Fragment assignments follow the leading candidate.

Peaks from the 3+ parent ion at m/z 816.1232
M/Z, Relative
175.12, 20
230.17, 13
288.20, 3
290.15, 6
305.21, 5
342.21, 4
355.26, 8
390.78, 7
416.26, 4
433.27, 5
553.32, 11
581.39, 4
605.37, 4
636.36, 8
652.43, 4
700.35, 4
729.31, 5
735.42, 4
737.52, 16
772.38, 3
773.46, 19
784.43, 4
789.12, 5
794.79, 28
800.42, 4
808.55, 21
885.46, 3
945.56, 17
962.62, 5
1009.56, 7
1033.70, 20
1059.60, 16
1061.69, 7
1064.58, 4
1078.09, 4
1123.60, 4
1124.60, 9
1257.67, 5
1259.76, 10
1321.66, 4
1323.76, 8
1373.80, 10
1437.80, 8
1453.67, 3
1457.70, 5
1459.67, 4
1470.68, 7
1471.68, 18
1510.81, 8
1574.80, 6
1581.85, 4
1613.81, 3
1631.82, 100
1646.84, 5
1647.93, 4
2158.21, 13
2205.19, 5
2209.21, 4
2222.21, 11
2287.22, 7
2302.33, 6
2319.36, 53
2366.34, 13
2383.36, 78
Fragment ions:
175.12  y1 +R
288.20  y2 +L
416.26  y3 +Q
553.32  y4 +H
700.35  y5 +M(+15.99)
1009.56  y8 +PLV
1123.60  y9 +N
737.52  b1 +(+304.21)-K(+304.21)
808.55  b2 +A
962.62  b4 +PG
1061.69  b5 +V
1323.76  b7 +M(+15.99)D
1437.80  b8 +N
1647.93  b10 +PL
636.36  y5-CH4SO
735.42  y6-CH4SO
945.56  y8-CH4SO
1059.60  y9-CH4SO
1321.66  y11-CH4SO
1574.80  y14-CH4SO
1259.76  b7-CH4SO
1373.80  b8-CH4SO
1033.70  a5
794.79  prec-CH4SO+++
305.21  cleaved tag
Matches:
#1 (+304.21)-K(+304.21)APGVM(+15.99)DNPLVM(+15.99)HQLR (very strong, 99%)
Mods: a TMTpro tag on the N-terminus, a TMTpro tag on K1, oxidation on M6 and oxidation on M12
Mass error: -0.2 ppm
Explained intensity: 35%
Backbone bonds with an ion: 12 of 15
Protein's organism: Mus musculus
Observed mass: 2445.348 Da
Residues the ladder does not order: P3-G4, M6-D7, P9-L10

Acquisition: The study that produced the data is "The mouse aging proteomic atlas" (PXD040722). The sample under study is from Mus musculus. The sample: strain: C57BL/6J; genotype: wild type; mixed in run: ages 6, 15, 24 and 30 months. Digestion was done with trypsin. The instrument in this experiment was Orbitrap Fusion Lumos.